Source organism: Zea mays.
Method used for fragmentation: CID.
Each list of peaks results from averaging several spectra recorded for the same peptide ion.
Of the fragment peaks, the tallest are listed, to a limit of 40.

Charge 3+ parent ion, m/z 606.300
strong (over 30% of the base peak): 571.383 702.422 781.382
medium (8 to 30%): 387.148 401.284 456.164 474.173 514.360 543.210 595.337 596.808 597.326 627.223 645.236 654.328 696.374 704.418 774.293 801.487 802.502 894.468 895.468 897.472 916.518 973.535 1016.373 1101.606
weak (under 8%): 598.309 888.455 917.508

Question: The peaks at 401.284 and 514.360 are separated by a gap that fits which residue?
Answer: Subtraction gives 113.076, which matches the residue mass of leucine or isoleucine (L/I) (113.084).

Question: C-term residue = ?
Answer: R (arginine).

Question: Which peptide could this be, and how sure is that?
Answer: ESDAAGGGAGAGDVMGLLLR, 0.99

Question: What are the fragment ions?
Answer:
  401.284 y_3
  514.360 y_4
  571.383 y_5
  702.422 y_6
  801.487 y_7
  916.518 y_8
  973.535 y_9
  474.173 b_5
  645.236 b_8
  1016.373 b_13
  456.164 b_5-H2O
  627.223 b_8-H2O
  802.502 y_7 iso1
  917.508 y_8 iso1

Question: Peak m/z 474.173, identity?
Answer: m/z 474.173 corresponds to b_5, i.e. the first 5 residues (ESDAA), charge 1+.

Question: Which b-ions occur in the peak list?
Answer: b5, b8 and b13.

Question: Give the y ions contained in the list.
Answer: y3, y4, y5, y6, y7, y8 and y9.